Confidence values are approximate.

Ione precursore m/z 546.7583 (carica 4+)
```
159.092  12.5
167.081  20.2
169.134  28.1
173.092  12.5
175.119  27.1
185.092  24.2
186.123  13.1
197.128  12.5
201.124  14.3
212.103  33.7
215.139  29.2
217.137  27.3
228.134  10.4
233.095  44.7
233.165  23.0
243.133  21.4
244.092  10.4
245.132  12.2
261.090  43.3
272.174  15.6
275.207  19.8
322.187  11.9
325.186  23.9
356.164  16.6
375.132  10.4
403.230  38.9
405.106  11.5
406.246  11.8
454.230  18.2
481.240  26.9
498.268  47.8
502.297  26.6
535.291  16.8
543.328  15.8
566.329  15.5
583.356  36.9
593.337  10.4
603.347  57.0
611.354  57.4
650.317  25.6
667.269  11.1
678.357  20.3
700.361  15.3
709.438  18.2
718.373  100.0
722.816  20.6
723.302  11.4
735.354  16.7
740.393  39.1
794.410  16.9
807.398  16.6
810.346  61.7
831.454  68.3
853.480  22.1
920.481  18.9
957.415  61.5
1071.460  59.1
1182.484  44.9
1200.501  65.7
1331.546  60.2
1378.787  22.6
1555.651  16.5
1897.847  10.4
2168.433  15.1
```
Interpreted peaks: y2 +KK = 275.207 | y3 +M = 406.246 | y4 +E = 535.291 | y5 +D = 650.317 | y6 +C(+57.02) = 810.346 | y7 +F = 957.415 | y8 +N = 1071.460 | y9 +E = 1200.501 | y10 +M = 1331.546 | y11++ +L = 722.816 | y15 = 1897.847 | b5 = 498.268 | b6 +I = 611.354 | b7 +E = 740.393 | b8 +L = 853.480 | y9-H2O = 1182.484 | y12-H2O = 1555.651 | b5-NH3 = 481.240 | b6-H2O = 593.337 | a6 = 583.356 | int(PNI) = 325.186 | int(MEN) = 375.132 | int(C(+57.02)DE) = 405.106 | int(PNIE) = 454.230
ID: TGKPNIELMENFC(+57.02)DEMKK
Assignment confidence: confident, 99%
Modifications: carbamidomethylation on C13 | Elemental formula: C92H150N24O31S3 | Precursor error: -0.9 ppm | Source protein: Protein NDRG3 (NEMVEDRAFT_v1g247562, A7SUY2) | Taxon: Nematostella vectensis | Neutral mass: 2183.004 Da | Order not shown by the fragments: T1-K3, P4-N5

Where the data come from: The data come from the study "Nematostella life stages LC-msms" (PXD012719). Sample source (organism): Nematostella vectensis. For digestion, trypsin was used. The instrument was Q Exactive. Note that fragments of known charge are reported as if singly charged.